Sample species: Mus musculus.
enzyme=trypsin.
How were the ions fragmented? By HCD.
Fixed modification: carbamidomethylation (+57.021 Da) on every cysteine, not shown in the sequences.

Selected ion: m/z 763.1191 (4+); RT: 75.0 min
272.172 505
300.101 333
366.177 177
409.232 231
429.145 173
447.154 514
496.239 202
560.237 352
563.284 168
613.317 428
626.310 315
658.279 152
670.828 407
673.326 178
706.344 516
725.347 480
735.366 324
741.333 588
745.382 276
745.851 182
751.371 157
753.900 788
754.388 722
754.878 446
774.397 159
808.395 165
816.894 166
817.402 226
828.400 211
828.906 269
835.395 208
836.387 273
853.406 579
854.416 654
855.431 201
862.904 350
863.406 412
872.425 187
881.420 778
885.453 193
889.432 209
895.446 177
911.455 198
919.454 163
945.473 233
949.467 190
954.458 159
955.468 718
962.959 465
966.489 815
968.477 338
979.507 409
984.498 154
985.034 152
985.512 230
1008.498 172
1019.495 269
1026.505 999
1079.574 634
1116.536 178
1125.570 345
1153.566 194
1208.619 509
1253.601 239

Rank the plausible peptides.
LDHYEKPELSLGSYEYVATLDYCRK
Chance of being right: 99%
Also possible: none in contention

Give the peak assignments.
366.177 b3; 563.284 b9++; 626.310 y4; 658.279 b5; 735.366 b13++; 741.333 y5; 808.395 b14-NH3++; 816.894 b14++; 817.402 b14++ M+1; 854.416 y6; 862.904 y14++; 863.406 y14++ M+1; 872.425 b15-H2O++; 881.420 b15++; 895.446 y22+++; 919.454 y15++; 954.458 y16-NH3++; 955.468 y7; 962.959 b16++; 1008.498 y8-H2O; 1019.495 y17++; 1026.505 y8; 1125.570 b9

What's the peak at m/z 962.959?
The peak at m/z 962.959 is the ion b16++, which here means the first 16 residues (LDHYEKPELSLGSYEY), charge 2+.

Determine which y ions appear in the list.
y4, y5, y6, y7, y8, y14, y15, y17 and y22.

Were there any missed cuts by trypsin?
Yes; the enzyme missed 1, after R24.

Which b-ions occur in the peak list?
b3, b5, b9, b13, b14, b15 and b16.